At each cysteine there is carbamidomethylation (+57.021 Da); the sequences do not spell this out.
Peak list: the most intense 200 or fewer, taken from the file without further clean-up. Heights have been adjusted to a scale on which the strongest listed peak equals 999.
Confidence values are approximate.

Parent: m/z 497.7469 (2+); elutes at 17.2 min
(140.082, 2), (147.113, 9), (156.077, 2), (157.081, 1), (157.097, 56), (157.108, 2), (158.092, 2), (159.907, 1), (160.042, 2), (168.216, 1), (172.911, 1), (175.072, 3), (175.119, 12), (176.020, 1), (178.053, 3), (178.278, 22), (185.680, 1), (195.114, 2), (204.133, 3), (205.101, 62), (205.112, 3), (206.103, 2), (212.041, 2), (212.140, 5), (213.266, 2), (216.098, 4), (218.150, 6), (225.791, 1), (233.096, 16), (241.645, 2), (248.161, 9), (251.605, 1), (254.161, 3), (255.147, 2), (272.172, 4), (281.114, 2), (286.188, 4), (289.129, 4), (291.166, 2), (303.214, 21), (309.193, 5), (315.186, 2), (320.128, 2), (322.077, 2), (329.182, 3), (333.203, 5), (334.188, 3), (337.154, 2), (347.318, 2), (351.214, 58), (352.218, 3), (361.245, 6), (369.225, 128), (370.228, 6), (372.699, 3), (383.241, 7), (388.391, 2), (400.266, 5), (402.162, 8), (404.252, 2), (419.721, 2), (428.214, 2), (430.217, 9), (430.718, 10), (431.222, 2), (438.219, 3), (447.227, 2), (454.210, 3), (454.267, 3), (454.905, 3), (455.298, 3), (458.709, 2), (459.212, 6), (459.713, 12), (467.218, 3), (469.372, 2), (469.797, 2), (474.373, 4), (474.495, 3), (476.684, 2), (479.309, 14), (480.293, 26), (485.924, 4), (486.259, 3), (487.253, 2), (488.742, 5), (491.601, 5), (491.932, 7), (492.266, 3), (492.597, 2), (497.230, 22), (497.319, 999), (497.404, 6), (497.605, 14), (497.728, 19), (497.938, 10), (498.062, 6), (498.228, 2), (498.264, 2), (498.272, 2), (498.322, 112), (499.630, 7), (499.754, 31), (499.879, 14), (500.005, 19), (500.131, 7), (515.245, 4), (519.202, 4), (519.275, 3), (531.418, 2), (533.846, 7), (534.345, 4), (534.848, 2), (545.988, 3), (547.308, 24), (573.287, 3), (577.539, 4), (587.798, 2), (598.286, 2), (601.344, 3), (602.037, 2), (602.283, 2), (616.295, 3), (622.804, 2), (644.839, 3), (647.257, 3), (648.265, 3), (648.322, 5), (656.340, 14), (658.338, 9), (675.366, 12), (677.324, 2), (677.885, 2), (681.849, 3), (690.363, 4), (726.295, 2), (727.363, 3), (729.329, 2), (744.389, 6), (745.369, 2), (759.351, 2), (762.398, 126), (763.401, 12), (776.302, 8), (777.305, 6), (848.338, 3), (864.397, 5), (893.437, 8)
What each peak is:
  147.113 y1 +K
  248.161 y2 +T
  361.245 y3 +I
  547.308 y5 +GE
  675.366 y6 +Q
  762.398 y7 +S
  893.437 y8 +M
  447.227 y8++
  233.096 b2 +TM
  320.128 b3 +S
  658.338 y6-NH3
  329.182 y6-H2O++
  744.389 y7-H2O
  745.369 y7-NH3
  372.699 y7-H2O++
  438.219 y8-H2O++
  729.329 b7-H2O
  205.101 a2
  488.742 precursor-H2O++
  402.162 internal-SQGE
  428.214 internal-QGEI
  206.103 a2 isotope
  763.401 y7 isotope
Peptide call: TMSQGEITK, 0.99
Chemical formula: C40H71N11O16S; Theoretical neutral mass: 993.4801 Da; Error: -0.9 ppm; Intensity explained: 15%; Cleavages seen: 7 of 8; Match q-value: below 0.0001; Protein match: Unconventional myosin-IXa (MYO9A, B2RTY4); Observed mass: 993.479 Da

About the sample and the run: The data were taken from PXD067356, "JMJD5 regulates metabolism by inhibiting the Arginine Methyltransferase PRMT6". Organisms in this study: Homo sapiens and Mus musculus. PAC digest on HILIC beads (KingFisher) with trypsin; nanoLC on 25 cm Aurora C18 column, 70 min gradient; Orbitrap Fusion Lumos, DIA mode (45 windows). Sample conditions: genotype: JMJD5 catalytically dead mutant. The peptides result from digestion with trypsin. Instrument: Orbitrap Fusion Lumos; fragmentation: HCD.